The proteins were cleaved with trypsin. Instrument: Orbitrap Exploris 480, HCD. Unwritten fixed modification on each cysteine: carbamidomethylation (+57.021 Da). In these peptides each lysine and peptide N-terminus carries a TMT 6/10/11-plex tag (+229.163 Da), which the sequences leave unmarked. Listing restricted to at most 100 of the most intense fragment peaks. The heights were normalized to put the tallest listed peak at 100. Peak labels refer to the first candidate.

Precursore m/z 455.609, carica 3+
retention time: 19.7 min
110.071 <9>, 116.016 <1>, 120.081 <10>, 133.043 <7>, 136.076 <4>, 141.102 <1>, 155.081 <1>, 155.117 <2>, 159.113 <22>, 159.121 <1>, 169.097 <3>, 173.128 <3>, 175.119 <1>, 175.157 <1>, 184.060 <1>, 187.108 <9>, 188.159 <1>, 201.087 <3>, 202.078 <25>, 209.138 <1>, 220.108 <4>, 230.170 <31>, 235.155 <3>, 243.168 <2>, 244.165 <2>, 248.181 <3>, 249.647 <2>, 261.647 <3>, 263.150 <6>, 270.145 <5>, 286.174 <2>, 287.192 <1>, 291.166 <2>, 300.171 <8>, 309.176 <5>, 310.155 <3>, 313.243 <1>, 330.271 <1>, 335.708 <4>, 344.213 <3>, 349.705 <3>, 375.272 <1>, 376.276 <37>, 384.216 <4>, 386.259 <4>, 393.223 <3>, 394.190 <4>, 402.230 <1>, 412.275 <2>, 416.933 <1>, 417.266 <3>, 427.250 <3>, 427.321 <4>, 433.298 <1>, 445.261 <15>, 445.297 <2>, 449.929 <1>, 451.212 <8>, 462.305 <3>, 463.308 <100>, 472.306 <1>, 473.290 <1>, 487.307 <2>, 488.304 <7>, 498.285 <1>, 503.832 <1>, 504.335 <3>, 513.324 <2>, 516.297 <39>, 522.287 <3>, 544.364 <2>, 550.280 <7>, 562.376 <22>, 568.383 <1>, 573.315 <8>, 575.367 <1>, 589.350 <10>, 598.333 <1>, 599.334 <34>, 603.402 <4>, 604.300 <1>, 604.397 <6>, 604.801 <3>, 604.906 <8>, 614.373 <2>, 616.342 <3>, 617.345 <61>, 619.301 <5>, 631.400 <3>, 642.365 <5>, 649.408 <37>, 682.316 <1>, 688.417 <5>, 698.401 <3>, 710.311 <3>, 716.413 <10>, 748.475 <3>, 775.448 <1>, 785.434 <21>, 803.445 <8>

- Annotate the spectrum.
  * 159.113 = int(VS-CO)
* 169.097 = int(VS-H2O)
* 187.108 = int(VS)
* 230.170 = cleaved tag
* 286.174 = int(VSV)
* 287.192 = b1
* 344.213 = b2
* 376.276 = y1
* 417.266 = a3
* 427.250 = b3-H2O
* 445.261 = b3
* 445.297 = y2-H2O
* 449.929 = precursor-NH3+++
* 463.308 = y2
* 488.304 = a4
* 498.285 = b4-H2O
* 516.297 = b4
* 544.364 = y3-H2O
* 562.376 = y3
* 589.350 = a5
* 599.334 = b5-H2O
* 617.345 = b5
* 631.400 = y4-H2O
* 649.408 = y4
* 688.417 = a6
* 698.401 = b6-H2O
* 716.413 = b6
* 748.475 = y5
* 775.448 = a7
* 785.434 = b7-H2O
* 803.445 = b7

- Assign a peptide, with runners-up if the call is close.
  GGTATVSVSK
Probability correct: 99%
Next best: none found